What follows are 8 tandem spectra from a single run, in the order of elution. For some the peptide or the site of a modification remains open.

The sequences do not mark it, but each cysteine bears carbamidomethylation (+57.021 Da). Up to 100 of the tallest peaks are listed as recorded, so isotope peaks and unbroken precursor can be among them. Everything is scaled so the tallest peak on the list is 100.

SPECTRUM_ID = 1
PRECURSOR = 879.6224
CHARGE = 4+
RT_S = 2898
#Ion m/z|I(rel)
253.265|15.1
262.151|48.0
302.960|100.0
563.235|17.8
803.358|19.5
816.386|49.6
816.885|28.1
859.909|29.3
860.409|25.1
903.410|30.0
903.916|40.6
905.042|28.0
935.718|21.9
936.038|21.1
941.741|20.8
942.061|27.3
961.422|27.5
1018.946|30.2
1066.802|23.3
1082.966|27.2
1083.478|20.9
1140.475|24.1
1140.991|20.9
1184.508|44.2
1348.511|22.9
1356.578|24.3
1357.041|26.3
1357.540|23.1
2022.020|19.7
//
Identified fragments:
y_16++: 816.386
y_2: 262.151
y_18++ isotope: 903.916
y_18++: 903.410
y_17++: 859.909
y_16++ isotope: 816.885
y_21++: 1082.966
y_17++ isotope: 860.409
y_26++: 1356.578
y_22++: 1140.475
b_26-H2O++: 1348.511
b_7: 803.358
Top hit: SMVEDLQSEESDEDDSSSGEEAAGKTNPGRDSR picked at isotope +1 [0.60]

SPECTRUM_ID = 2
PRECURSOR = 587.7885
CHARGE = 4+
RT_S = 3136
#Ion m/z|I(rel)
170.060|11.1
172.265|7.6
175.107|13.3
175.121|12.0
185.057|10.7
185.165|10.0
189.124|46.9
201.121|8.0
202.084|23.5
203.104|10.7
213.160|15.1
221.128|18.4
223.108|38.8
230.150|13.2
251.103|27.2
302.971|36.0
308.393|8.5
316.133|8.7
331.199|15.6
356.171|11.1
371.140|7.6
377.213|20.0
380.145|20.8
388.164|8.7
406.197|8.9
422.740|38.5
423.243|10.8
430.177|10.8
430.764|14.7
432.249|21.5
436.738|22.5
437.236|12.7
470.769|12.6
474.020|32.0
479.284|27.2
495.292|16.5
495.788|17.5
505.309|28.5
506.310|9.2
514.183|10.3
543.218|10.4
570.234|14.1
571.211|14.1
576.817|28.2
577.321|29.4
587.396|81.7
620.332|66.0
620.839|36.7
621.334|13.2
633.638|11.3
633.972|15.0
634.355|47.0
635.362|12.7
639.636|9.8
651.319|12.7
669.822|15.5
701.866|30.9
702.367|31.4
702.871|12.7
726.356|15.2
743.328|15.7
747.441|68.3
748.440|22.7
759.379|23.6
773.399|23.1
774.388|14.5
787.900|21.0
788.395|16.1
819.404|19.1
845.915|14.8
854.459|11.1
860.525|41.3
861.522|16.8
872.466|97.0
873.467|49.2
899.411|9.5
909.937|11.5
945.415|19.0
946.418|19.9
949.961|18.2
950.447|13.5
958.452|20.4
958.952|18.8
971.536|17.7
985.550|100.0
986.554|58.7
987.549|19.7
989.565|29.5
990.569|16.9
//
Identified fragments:
y_6: 747.441
y_10++: 620.332
y_5: 634.355
y_7: 860.525
y_10++ isotope: 620.839
y_11++ isotope: 702.367
y_11++: 701.866
y_8: 989.565
y_9++ isotope: 577.321
y_4: 505.309
y_9++: 576.817
y_12++: 759.379
y_6 isotope: 748.440
b_4: 432.249
y_13++: 787.900
internal-SYE: 380.145
y_16++: 958.452
y_3: 377.213
b_9 isotope: 946.418
b_9: 945.415
y_16++ isotope: 958.952
y_8 isotope: 990.569
y_7 isotope: 861.522
y_8++: 495.292
y_13++ isotope: 788.395
b_3: 331.199
y_7++: 430.764
a_2: 175.107
y_5 isotope: 635.362
y_11++ 2nd isotope: 702.871
y_1: 175.121
y_15++: 909.937
b_2: 203.104
internal-PEDGD: 514.183
y_4 isotope: 506.310
internal-YEI: 406.197
Top hit: TTKTPEDGDYSYEIIEKTTR picked at isotope +1 [0.99]
Share of listed intensity explained: 41%; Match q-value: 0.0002; Stretches of unproven order: E6-D7

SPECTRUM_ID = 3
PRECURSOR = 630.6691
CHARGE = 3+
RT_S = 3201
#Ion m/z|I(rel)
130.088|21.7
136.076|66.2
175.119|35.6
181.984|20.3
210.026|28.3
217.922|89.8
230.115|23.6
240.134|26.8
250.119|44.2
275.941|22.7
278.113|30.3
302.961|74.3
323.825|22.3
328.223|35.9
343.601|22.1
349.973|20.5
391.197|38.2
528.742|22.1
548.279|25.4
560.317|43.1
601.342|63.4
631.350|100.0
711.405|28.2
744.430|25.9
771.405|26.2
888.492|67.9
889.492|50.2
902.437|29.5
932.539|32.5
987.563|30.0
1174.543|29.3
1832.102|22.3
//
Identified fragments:
y_9: 888.492
y_9 isotope: 889.492
y_5: 560.317
y_1: 175.119
y_10: 987.563
b_8: 902.437
b_7: 771.405
y_7: 744.430
Top hit: SKQQIDAMVGSLAGEAKR picked at isotope +1 [0.90]
Share of listed intensity explained: 25%; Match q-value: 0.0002; Stretches of unproven order: S1-A7, G10-S11, L12-A13, G14-K17

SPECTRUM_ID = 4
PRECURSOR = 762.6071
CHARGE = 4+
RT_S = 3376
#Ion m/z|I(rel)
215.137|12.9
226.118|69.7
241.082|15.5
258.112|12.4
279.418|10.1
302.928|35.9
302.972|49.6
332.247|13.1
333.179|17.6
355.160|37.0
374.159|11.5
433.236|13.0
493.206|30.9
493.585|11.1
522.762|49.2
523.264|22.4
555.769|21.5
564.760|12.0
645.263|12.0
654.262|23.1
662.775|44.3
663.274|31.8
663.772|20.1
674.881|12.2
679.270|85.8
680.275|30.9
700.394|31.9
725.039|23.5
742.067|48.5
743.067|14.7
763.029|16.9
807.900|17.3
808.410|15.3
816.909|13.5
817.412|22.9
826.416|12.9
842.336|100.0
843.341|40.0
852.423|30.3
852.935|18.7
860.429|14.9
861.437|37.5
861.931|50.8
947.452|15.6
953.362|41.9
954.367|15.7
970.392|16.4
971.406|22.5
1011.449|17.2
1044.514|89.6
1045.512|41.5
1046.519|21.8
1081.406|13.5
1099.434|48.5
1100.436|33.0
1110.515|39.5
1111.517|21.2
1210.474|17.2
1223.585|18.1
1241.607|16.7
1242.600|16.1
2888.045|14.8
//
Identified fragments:
y_7: 842.336
y_6: 679.270
internal-PQ: 226.118
b_16++ isotope: 861.931
y_9: 1099.434
y_11++: 662.775
y_8-NH3: 953.362
y_7 isotope: 843.341
b_16++: 861.437
internal-PQE: 355.160
y_9 isotope: 1100.436
y_11++ isotope: 663.274
y_6 isotope: 680.275
y_4: 493.206
b_16-H2O++: 852.423
y_11-NH3++: 654.262
b_15-H2O++ isotope: 817.412
y_11++ 2nd isotope: 663.772
y_3: 333.179
y_10-NH3: 1210.474
y_8: 970.392
y_8-NH3 isotope: 954.367
b_15-H2O++: 816.909
Top hit: FGDKDSKLLLEETSSAPQEQYGECGEK picked at isotope +2 [0.90]
Share of listed intensity explained: 49%; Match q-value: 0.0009; Stretches of unproven order: F1-A16, P17-Q18, G22-E23, G25-K27

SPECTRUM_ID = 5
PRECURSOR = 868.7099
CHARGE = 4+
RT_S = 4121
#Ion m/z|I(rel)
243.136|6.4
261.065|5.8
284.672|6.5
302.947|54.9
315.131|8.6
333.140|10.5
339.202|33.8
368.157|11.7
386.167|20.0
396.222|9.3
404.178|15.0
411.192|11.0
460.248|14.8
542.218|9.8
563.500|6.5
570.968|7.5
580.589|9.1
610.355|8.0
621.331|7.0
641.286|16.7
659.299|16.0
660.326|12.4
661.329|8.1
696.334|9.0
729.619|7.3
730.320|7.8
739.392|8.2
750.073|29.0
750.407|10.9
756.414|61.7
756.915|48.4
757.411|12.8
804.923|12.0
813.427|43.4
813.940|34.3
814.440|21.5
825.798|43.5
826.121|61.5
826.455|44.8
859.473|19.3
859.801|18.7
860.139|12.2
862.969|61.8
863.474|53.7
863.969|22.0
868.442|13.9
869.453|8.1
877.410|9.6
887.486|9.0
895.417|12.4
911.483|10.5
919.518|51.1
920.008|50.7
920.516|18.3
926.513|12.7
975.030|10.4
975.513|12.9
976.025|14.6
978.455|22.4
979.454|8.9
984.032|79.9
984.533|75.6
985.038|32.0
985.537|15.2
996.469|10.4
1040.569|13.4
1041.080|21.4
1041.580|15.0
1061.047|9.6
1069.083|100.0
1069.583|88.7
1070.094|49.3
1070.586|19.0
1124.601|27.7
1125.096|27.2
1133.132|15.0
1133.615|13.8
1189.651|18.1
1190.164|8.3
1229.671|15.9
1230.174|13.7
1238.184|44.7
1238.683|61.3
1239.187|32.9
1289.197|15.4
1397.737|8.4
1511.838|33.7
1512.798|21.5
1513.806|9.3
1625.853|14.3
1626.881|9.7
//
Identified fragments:
y_20++: 1069.083
y_20++ isotope: 1069.583
y_18++: 984.032
y_18++ isotope: 984.533
y_16++: 862.969
y_14++: 756.414
y_23++ isotope: 1238.683
y_16++ isotope: 863.474
y_17++: 919.518
y_20++ 2nd isotope: 1070.094
y_14++ isotope: 756.915
y_23++: 1238.184
y_23+++: 825.798
y_15++: 813.427
y_9+++: 339.202
y_14: 1511.838
y_23++ 2nd isotope: 1239.187
y_18++ 2nd isotope: 985.038
y_21-NH3++: 1124.601
y_21-NH3++ isotope: 1125.096
b_11-H2O: 978.455
y_16++ 2nd isotope: 863.969
b_5-H2O: 386.167
y_24+++: 859.473
y_24+++ isotope: 859.801
y_22++: 1189.651
b_8-H2O: 659.299
y_23-NH3++: 1229.671
y_18++ 3rd isotope: 985.537
b_5: 404.178
y_21++: 1133.132
y_4: 460.248
y_15: 1625.853
y_23-NH3++ isotope: 1230.174
y_19++: 1040.569
y_18-NH3++: 975.513
y_14++ 2nd isotope: 757.411
b_10: 895.417
y_6: 660.326
y_24+++ 2nd isotope: 860.139
y_15-NH3++: 804.923
b_4: 333.140
y_18-H2O++: 975.030
b_11: 996.469
b_10-H2O: 877.410
internal-PLQG: 396.222
y_8: 887.486
b_11-H2O isotope: 979.454
b_4-H2O: 315.131
y_26++: 1397.737
y_6 isotope: 661.329
internal-LE: 243.136
Top hit: SSGTASSVAFTPLQGLEIVNPQAAEKKVAEANQK picked at isotope +1 [0.99]
Share of listed intensity explained: 69%; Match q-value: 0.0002; Stretches of unproven order: S1-T4, S6-V8, A9-F10, P21-E25, K27-V28, A29-E30, A31-K34

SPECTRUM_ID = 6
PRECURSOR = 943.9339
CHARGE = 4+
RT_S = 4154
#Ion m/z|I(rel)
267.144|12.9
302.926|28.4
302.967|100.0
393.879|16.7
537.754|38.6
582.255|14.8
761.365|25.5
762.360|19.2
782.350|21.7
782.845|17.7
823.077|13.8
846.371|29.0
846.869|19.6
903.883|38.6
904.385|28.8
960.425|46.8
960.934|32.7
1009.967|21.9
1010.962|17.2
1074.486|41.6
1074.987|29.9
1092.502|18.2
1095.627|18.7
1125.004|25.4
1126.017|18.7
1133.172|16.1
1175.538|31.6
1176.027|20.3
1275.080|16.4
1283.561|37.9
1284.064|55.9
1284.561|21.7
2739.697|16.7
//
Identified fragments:
y_22++ isotope: 1284.064
y_16++: 960.425
y_9: 1074.486
y_9++: 537.754
y_15++: 903.883
y_22++: 1283.561
y_16++ isotope: 960.934
y_20++: 1175.538
y_14++: 846.371
y_15++ isotope: 904.385
b_7: 761.365
y_19++: 1125.004
y_17++: 1009.967
y_22++ 2nd isotope: 1284.561
y_14++ isotope: 846.869
b_10: 1092.502
Top hit: HHNSSVVTETISETTEVLDEPFEDSDSERPMPR picked at isotope +2 [0.90]
Share of listed intensity explained: 56%; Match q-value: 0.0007; Stretches of unproven order: H1-V7, T8-T10, S12-E13, T15-E16, E20-D24, S25-R33

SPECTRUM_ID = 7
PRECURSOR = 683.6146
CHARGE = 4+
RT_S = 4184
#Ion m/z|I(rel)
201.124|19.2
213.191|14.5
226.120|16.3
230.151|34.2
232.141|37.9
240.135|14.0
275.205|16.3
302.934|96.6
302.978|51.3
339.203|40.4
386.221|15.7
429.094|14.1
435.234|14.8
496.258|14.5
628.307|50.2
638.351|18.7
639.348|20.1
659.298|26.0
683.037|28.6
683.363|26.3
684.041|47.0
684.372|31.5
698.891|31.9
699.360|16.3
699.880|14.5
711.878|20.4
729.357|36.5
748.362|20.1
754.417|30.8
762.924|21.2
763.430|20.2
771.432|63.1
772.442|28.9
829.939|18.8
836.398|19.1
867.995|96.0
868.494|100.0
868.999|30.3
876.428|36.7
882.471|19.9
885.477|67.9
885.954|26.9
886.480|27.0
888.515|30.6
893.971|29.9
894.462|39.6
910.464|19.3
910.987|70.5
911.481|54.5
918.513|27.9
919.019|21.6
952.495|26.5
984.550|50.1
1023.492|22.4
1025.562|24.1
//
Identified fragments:
y_16++ isotope: 868.494
y_16++: 867.995
y_8: 885.477
y_7: 771.432
y_9: 984.550
internal-PLQ: 339.203
y_13++: 698.891
y_7-NH3: 754.417
y_16++ 2nd isotope: 868.999
y_7 isotope: 772.442
y_17++: 918.513
y_8 isotope: 886.480
p++++: 683.363
b_8-H2O: 659.298
y_17++ isotope: 919.019
y_14++: 762.924
y_14++ isotope: 763.430
b_9: 748.362
internal-PLQGLE: 638.351
y_2: 275.205
y_7++: 386.221
Top hit: SSGTASSVAFTPLQGLEIVNPQAAEKK picked at isotope +1 [0.90]
Share of listed intensity explained: 43%; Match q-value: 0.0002; Stretches of unproven order: S1-A9, P12-L13, G15-I18, P21-E25

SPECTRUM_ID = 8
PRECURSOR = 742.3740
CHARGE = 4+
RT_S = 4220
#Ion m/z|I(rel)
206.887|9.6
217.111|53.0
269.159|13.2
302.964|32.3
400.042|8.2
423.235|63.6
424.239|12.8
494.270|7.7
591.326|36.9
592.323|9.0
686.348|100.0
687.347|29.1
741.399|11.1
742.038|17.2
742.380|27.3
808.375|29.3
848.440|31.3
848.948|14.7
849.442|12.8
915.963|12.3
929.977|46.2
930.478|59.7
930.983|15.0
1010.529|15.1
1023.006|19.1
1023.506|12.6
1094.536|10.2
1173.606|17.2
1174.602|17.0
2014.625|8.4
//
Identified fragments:
b_6: 686.348
y_4: 423.235
b_16++ isotope: 930.478
b_16++: 929.977
y_6: 591.326
b_15++: 848.440
y_8: 808.375
b_6 isotope: 687.347
b_17++: 1023.006
b_16++ 2nd isotope: 930.983
b_15++ isotope: 848.948
y_2: 269.159
y_4 isotope: 424.239
b_15++ 2nd isotope: 849.442
b_17++ isotope: 1023.506
y_5: 494.270
Top hit: RVDTVDPPYPRSIAQYWLGCPAPGHL picked at isotope +1 [0.90]
Share of listed intensity explained: 67%; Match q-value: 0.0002; Stretches of unproven order: R1-D6, P7-Q15, G19-C20, P23-G24, H25-L26

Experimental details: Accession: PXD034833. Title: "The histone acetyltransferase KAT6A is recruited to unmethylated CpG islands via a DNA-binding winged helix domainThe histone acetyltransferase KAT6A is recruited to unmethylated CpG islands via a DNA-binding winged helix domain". Taxonomy: Homo sapiens. Sample conditions: strain: HEK293; material: cells; extract: FLAG immunoprecipitation. Protein cleavage by trypsin. Acquisition details: instrument Q Exactive HF, fragmentation HCD.